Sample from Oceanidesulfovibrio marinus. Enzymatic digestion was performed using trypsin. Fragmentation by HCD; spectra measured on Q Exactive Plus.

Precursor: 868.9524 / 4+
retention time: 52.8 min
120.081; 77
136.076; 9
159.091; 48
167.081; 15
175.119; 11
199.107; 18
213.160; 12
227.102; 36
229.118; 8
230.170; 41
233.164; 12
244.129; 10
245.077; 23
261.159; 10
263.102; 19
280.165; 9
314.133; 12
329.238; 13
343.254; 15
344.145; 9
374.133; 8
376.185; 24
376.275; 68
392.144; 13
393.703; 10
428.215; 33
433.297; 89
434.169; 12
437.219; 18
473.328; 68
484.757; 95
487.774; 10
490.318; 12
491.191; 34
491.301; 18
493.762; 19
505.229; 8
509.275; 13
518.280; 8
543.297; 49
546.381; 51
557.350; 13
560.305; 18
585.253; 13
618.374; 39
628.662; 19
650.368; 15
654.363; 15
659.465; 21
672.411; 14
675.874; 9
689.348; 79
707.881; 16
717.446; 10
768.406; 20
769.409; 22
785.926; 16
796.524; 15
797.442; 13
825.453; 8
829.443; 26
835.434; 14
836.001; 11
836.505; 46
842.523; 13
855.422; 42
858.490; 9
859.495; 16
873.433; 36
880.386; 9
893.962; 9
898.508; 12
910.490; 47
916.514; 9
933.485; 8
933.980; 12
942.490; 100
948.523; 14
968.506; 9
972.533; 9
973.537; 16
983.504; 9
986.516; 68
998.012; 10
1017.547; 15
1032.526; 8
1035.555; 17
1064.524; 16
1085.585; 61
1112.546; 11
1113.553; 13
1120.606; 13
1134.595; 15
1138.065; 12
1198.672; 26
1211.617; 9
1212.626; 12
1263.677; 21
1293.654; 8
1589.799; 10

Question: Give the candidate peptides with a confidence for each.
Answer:
- (tmt)-MAQEPSLVLFDEPESGVDLENM(ox)HLIGK(tmt)	high, 99%

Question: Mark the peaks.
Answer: 942.490 -> y15^2+, 433.297 -> y2, 689.348 -> b4, 120.081 -> immonium F, 986.516 -> b7, 376.275 -> y1, 1085.585 -> b8, 546.381 -> y3, 910.490 -> y15-CH4SO^2+, 855.422 -> b6-H2O, 230.170 -> tag ion, 227.102 -> int EP, 873.433 -> b6, 829.443 -> y13^2+, 1198.672 -> b9, 376.185 -> int LFD, 245.077 -> int DE, 659.465 -> y4, 628.662 -> y15^3+, 263.102 -> int FD, 560.305 -> b3, 199.107 -> int EP-CO, 785.926 -> y12^2+, 707.881 -> y10^2+, 1064.524 -> y17^2+, 650.368 -> y9^2+, 796.524 -> y5, 797.442 -> y13-CH4SO^2+, 392.144 -> int FDE, 585.253 -> int PESGVD, 933.980 -> y15-NH3^2+, 233.164 -> int LF-CO, 314.133 -> int EPS, 213.160 -> int LV, 1138.065 -> y18^2+, 1589.799 -> b12, 998.012 -> y16-H2O^2+, 261.159 -> int LF, 244.129 -> int SGV, 968.506 -> b7-H2O, 893.962 -> y14^2+, 1032.526 -> y17-CH4SO^2+, 229.118 -> int DL, 374.133 -> int FDE-H2O, 505.229 -> int LFDE, 933.485 -> y15-H2O^2+

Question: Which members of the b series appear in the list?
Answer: b3, b4, b6, b7, b8, b9 and b12.

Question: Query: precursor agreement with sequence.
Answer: Against the calculated m/z of 868.9491, the error is +3.8 ppm.